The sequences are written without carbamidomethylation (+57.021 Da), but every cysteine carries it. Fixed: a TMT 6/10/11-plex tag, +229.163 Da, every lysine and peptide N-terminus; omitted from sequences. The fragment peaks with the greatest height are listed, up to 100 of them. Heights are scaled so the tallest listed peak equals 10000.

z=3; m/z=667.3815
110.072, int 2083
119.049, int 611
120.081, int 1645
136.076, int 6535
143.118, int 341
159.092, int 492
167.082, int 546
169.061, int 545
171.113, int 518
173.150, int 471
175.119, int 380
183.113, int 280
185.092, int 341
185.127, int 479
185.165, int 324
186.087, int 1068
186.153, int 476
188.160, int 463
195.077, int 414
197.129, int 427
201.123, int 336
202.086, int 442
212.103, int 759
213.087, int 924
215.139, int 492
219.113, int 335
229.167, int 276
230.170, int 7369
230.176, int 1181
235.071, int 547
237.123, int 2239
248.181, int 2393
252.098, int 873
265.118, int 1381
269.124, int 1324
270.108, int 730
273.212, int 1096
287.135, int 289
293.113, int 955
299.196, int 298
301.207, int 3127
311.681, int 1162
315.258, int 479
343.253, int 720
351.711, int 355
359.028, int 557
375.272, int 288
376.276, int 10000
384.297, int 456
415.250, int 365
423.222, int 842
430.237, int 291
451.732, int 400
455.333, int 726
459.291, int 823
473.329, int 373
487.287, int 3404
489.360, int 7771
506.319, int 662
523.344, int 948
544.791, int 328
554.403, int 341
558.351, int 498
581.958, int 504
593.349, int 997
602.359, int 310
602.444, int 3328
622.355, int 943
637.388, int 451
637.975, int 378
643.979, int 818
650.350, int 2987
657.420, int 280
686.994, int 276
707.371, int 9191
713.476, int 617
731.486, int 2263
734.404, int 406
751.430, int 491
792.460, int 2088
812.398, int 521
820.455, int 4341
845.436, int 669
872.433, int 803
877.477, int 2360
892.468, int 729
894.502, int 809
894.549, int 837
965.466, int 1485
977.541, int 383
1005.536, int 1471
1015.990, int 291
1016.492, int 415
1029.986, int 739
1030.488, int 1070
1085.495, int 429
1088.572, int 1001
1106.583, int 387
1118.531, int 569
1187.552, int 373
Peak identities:
y1 +K 376.276
y2 +L 489.360
y3 +I 602.444
y4 +E 731.486
y5 +Y 894.549
b1 +A 301.207
b2 +W 487.287
b3 +Y 650.350
b4 +G 707.371
b5 +L 820.455
b6 +G 877.477
b7 +Q 1005.536
b8 +T 1106.583
y4-H2O 713.476
b8-H2O 1088.572
a1 273.212
a2 459.291
a3 622.355
a5 792.460
a7 977.541
internal-GL-CO 143.118
internal-GL 171.113
internal-GQ 186.087
internal-TY-CO 237.123
internal-TY 265.118
internal-GQT-H2O 269.124
internal-GQT 287.135
internal-YE 293.113
Y immonium 136.076
W immonium 159.092
tag ion 230.170
Shortlist:
1) AWYGLGQTYEILK [99%]
Modified residues: only the fixed ones
Chemical formula: C90[13C]8H148N18[15N]2O24
Calculated monoisotopic mass: 1999.1184 Da
Mass error: +2.1 ppm
Matched intensity: 65%
Bond coverage: 12 of 12
Taxon: Homo sapiens
Observed mass: 1999.123 Da
Residues the ladder does not order: none

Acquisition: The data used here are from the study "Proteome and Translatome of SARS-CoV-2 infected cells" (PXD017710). Organism of origin: Homo sapiens. Sample details: run type: fraction series; material: cells; fraction: 6. Proteins were subjected to digestion with trypsin. How were the spectra acquired? On Q Exactive HF, using HCD.